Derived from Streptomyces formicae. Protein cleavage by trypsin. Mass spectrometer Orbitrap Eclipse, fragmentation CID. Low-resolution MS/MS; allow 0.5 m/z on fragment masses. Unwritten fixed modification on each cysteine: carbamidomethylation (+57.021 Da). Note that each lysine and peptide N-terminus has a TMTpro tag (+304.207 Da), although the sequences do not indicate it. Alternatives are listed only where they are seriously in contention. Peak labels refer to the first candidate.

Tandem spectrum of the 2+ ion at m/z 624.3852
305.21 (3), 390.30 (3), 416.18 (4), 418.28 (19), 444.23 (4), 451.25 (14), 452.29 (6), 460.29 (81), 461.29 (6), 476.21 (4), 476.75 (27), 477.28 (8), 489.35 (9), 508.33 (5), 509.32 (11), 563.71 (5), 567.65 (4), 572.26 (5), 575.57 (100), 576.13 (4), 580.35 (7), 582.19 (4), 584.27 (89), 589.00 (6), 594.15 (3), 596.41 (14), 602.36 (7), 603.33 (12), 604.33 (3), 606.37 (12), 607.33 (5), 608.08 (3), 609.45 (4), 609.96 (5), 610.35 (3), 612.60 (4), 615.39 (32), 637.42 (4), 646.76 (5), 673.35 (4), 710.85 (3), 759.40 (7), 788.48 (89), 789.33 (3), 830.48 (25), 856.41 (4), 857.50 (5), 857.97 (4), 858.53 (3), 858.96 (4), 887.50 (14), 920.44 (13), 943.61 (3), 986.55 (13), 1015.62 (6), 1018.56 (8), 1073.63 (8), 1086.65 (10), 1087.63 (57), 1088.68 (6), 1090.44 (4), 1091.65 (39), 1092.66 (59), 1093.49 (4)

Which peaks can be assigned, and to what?
460.29 [y(4)], 759.40 [y(7)], 830.48 [y(8)], 418.28 [b(1)], 489.35 [b(2)], 602.36 [b(3)], 673.35 [b(4)], 788.48 [b(5)], 887.50 [b(6)], 986.55 [b(7)], 1073.63 [b(8)], 390.30 [a(1)], 615.39 [prec-H2O++], 789.33 [b(5) isotope]

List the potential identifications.
  LALADVVSR, 99%

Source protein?
Siderophore biosynthesis non-ribosomal peptide synthetase modules, Bacillibactin synthetase component F (KY5_0487c, A0A291Q1Y7), residues 293 to 301.

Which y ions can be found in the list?
y4, y7 and y8.